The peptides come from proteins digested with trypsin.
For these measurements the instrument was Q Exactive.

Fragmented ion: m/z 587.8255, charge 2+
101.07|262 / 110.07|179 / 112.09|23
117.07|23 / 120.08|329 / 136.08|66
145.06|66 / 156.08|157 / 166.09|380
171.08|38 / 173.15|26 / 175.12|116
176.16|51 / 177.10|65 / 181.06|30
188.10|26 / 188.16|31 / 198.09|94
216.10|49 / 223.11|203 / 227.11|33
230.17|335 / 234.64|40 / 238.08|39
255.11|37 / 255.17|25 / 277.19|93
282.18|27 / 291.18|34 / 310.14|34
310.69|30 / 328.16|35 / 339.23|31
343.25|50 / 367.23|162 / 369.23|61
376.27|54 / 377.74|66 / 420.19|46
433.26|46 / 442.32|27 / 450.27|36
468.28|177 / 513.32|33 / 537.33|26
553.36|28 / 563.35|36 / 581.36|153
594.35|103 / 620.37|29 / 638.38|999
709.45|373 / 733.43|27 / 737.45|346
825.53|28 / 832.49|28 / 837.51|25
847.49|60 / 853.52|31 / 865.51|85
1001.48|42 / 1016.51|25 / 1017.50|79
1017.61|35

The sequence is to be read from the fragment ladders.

The neutral mass calculated from the precursor m/z 587.8255 and charge 2+ is 1173.636 Da.

y series, read from the C-terminus, beginning at water plus a proton (19.018):
y1 166.09: +147.07 = F
y2 223.11: +57.02 = G
y3 310.14: +87.03 = S
What remains between the final y ion and the whole peptide (MH+)? 864.50 = unidentified residues

b series, reading in from the N-terminus, initial value a proton (1.007):
b1 367.23: +366.22 = H with the terminal +229.16
b2 468.28: +101.05 = T
b3 581.36: +113.08 = L/I
b4 638.38: +57.02 = G
b5 737.45: +99.07 = V
b6 865.51: +128.06 = Q
Whole peptide (MH+, less water) minus the last b ion: 291.12 = a gap that could be Q + Y

Spectrum assigned to [TMT6plex]-HTLGVQSGF (calc. 1173.635 Da). Note that the steps do not separate L from I.

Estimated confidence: 0.99
Fragment matches:
101.07,imm(Q)
110.07,imm(H)
117.07,int. SG-CO
120.08,imm(F)
145.06,int. SG
166.09,y1
188.10,int. QS-CO
198.09,int. QS-H2O
216.10,int. QS
223.11,y2
230.17,cleaved tag
310.14,y3
310.69,b4-H2O^2
339.23,a1
367.23,b1
369.23,b5^2
420.19,y4-H2O
433.26,b6^2
450.27,b2-H2O
468.28,b2
553.36,a3
563.35,b3-H2O
581.36,b3
620.37,b4-H2O
638.38,b4
709.45,a5
737.45,b5
837.51,a6
847.49,b6-H2O
865.51,b6